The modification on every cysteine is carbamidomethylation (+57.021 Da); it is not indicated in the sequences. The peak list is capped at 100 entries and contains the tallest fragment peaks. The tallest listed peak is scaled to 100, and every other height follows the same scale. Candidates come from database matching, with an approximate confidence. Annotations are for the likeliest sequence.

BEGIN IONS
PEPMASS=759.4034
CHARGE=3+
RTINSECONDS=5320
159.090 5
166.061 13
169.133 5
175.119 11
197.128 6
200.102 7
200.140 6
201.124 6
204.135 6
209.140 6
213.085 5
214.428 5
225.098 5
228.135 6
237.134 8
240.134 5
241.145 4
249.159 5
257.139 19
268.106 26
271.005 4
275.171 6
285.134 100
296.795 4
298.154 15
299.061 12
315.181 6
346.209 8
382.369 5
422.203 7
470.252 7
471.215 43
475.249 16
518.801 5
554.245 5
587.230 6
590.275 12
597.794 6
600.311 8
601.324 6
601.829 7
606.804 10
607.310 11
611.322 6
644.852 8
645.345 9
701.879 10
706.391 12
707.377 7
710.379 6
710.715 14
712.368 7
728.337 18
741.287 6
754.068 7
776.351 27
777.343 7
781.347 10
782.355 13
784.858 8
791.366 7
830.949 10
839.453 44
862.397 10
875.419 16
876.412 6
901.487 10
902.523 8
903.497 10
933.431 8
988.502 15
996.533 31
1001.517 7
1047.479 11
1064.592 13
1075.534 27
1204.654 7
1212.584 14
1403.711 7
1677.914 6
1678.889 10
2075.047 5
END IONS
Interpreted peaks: y2 at 275.17, y3 at 346.21, y4 at 475.25, y5 at 590.28, y6 at 776.35, y7 at 875.42, y8 at 988.50, y9 at 1075.53, y10 at 1212.58, y10++ at 606.80, y15 at 1677.91, y15++ at 839.45, y16++ at 903.50, y17++ at 996.53, y18+++ at 710.38, b2 at 285.13, b3 at 471.22, b9 at 1064.59, b10++ at 601.32, b11++ at 644.85, b15++ at 901.49, b17++ at 1001.52, y10-H2O++ at 597.79, y15-NH3++ at 830.95, a2 at 257.14, internal PV-CO at 169.13, internal PV at 197.13, internal AQ at 200.10, internal SL at 201.12, internal VH-CO at 209.14, internal HS at 225.10, internal VH at 237.13, internal WK at 315.18, immonium W at 159.09, b10++ isotope at 601.83, y10++ isotope at 607.31, y18+++ isotope at 710.72
Match: FHWKPVLGVHSLVWDEAQK
Estimated probability: 0.99
Formula: C109H158N28O26
Monoisotopic mass: 2275.1902 Da
Precursor error: -0.8 ppm
Share of listed intensity explained: 60%
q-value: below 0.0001
From protein: Catalase (BATR1942_17545, A0ABM5M350)
Species: Bacillus atrophaeus
Observed mass: 2275.188 Da
Stretches of unproven order: P5-V9, Q18-K19

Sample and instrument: The biological source of the sample is Bacillus atrophaeus ATCC 9372. Conditions of this sample: strain: ATCC 9372; material: spores; extract: SDS-PAGE single band, trypsin digest. For digestion, trypsin was used. These spectra were measured on Q Exactive HF.